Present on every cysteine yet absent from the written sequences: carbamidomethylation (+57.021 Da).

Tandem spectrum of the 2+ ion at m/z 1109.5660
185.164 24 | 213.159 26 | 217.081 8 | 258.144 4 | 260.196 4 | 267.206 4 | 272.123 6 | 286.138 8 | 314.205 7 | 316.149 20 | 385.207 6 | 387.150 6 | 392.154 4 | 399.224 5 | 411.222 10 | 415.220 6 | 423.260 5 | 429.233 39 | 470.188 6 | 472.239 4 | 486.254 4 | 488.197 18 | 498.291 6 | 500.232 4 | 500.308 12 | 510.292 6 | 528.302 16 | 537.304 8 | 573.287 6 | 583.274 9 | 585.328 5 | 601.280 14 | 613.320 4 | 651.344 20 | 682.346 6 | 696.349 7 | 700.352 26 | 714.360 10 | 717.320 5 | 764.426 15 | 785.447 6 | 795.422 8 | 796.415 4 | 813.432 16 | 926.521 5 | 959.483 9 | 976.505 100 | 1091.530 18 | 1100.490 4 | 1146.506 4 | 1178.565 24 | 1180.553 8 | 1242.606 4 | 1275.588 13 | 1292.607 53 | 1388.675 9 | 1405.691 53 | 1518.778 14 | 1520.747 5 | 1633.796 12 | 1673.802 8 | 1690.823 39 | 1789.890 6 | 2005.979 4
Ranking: no reliable match

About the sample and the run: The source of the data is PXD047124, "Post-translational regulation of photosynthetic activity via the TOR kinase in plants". The biological source of the sample is Nicotiana benthamiana. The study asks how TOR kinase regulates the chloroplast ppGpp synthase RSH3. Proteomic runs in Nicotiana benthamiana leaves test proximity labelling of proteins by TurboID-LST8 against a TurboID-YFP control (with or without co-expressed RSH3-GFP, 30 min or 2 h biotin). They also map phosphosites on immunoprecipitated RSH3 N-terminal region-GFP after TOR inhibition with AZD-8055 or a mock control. Conditions of this sample: material: leaf; treatment: biotin labelling; time: 30 min; extract: streptavidin enrichment of biotinylated proteins. The digesting enzyme was trypsin. Spectra from Q Exactive, fragmentation method HCD.